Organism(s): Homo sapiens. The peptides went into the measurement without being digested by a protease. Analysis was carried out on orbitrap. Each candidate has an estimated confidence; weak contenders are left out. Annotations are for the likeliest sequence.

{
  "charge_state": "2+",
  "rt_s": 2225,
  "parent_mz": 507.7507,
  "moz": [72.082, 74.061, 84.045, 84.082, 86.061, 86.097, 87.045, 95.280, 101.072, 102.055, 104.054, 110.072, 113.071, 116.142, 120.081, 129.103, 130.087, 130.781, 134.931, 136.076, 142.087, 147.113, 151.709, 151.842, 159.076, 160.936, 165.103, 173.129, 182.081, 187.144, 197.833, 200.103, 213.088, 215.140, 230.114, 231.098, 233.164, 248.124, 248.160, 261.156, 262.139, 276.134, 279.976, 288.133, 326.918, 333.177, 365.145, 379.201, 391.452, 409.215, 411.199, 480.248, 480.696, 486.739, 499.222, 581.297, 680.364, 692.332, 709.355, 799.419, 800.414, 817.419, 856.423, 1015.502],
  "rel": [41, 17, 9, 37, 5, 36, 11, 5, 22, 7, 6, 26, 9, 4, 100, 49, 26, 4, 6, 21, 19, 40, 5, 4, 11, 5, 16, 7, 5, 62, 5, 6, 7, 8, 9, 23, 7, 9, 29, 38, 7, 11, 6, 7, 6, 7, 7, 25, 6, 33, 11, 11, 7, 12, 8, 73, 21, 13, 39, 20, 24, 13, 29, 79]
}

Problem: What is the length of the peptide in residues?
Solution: 9 residues.

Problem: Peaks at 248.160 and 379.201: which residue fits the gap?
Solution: They sit 131.041 apart, and that matches methionine (M) (residue mass 131.040).

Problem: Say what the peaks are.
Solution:
y1 +K: 147.113
y2 +T: 248.160
y3 +M: 379.201
y4 +T: 480.248
y5 +T: 581.297
y6 +Q: 709.355
y7 +F: 856.423
b2 +GT: 159.076
y1-H2O: 129.103
y1-NH3: 130.087
y6-NH3: 692.332
b3-H2O: 288.133
Imm-T: 74.061
Imm-Q-NH3: 84.045
Imm-K-NH3: 84.082
Imm-Q: 101.072
Imm-M: 104.054
Imm-F: 120.081

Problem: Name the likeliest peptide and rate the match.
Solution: GTFQTTMTK (very high, 99%)

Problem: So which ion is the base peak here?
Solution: The ion at m/z 120.081 is Imm-F, corresponding to the immonium ion of phenylalanine.

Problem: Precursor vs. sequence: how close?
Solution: +1.6 ppm, based on a calculated m/z of 507.7499.